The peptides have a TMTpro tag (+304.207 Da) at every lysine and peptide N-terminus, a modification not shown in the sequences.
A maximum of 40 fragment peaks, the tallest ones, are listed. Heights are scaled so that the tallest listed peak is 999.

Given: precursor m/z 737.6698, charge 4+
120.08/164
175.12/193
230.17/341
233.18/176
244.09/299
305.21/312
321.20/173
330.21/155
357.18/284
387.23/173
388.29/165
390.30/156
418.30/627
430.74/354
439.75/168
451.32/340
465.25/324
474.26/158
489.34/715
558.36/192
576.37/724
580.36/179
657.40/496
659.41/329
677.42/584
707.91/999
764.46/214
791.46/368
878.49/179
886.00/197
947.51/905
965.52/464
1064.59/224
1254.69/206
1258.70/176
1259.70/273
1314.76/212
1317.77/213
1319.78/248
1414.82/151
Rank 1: LASTNSSVLGADLPSSMKEK, probability 99%
Modified residues: only the fixed ones | Chemical formula: C109[13C]21H222N26[15N]6O41S | Mass error: -0.6 ppm | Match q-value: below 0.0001 | Protein: Treacle protein (TCOF1, Q13428) | Measured neutral mass: 2946.650 Da | Stretches of unproven order: G10-D12, S15-K18
Fragment ions:
244.09: internal GAD
305.21: intact tag
357.18: internal LGAD
390.30: a1
418.30: b1
451.32: y1
489.34: b2
558.36: b3-H2O
576.37: b3
580.36: y2
659.41: b4-H2O
677.42: b4
707.91: y7++
764.46: y8++
791.46: b5
878.49: b6
886.00: y11++
947.51: b7-H2O
965.52: b7
1064.59: b8
1317.77: y6
1414.82: y7

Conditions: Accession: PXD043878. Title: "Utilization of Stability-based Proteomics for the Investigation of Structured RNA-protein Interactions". Species of origin: Homo sapiens. Conditions of this sample: strain: LNCaP; material: nuclear lysate. Cleaved with trypsin. Precursors were fragmented using HCD; instrument: Orbitrap Exploris 480.